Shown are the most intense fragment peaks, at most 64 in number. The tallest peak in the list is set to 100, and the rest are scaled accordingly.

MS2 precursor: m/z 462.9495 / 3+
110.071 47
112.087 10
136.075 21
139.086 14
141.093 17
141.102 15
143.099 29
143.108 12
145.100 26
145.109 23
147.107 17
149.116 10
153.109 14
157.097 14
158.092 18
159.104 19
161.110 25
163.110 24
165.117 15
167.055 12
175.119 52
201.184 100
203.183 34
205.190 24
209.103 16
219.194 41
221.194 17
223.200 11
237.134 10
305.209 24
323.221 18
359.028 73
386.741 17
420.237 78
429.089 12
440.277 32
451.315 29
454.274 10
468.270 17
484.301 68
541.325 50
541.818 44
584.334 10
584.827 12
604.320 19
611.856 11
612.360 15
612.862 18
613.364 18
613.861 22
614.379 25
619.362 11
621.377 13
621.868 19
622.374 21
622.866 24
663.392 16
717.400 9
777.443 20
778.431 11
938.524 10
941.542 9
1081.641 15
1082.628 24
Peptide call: [iTRAQ8plex]-DVGK[iTRAQ8plex]GFR (0.80)
Neutral mass: 1385.827 Da
Peak annotations: 175.119 y1; 484.301 y6++; 420.237 b1; 158.092 y1-NH3; 112.087 imm. R-NH3

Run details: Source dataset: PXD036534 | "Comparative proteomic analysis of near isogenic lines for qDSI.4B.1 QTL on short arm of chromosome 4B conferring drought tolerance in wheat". In terms of species, the sample is from Triticum aestivum. Sample conditions: strain: near-isogenic line pair qDSI.4B.1-8; material: flag leaf; time: 7 days after anthesis; fraction: 8. The digest was prepared with trypsin. Spectra from Q Exactive HF.